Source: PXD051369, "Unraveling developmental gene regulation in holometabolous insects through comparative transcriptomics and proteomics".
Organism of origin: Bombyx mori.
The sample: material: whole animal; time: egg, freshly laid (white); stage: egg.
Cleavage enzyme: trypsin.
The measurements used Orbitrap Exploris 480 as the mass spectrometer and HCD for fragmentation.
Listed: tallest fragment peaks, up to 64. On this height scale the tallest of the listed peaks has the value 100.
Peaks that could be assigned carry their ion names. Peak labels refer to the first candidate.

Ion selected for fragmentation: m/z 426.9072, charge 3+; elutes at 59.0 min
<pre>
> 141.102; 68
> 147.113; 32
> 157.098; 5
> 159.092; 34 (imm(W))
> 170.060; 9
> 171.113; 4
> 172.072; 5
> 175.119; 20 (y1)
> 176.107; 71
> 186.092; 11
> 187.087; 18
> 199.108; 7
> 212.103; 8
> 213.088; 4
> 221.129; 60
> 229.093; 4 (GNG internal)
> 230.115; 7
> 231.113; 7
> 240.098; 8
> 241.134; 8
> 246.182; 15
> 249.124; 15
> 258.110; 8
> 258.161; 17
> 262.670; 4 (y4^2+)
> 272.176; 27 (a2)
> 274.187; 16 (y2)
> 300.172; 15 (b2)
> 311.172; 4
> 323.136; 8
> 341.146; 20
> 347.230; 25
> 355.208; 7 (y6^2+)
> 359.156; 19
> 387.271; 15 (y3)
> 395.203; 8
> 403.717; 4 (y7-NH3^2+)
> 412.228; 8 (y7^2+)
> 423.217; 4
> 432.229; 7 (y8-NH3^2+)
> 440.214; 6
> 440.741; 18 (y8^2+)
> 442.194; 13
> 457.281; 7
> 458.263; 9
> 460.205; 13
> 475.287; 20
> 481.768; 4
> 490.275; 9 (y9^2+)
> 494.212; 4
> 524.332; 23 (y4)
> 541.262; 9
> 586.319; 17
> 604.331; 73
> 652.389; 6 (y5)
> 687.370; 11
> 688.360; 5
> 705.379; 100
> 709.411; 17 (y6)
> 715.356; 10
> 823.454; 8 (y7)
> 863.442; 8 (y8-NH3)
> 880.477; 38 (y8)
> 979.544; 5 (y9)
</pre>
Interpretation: LWVGNGQHIVR
Certainty: 99%
Modifications: none
Calculated mass: 1277.6993 Da
Mass error: +0.4 ppm
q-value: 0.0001
Order not fixed by the main ion series: L1-W2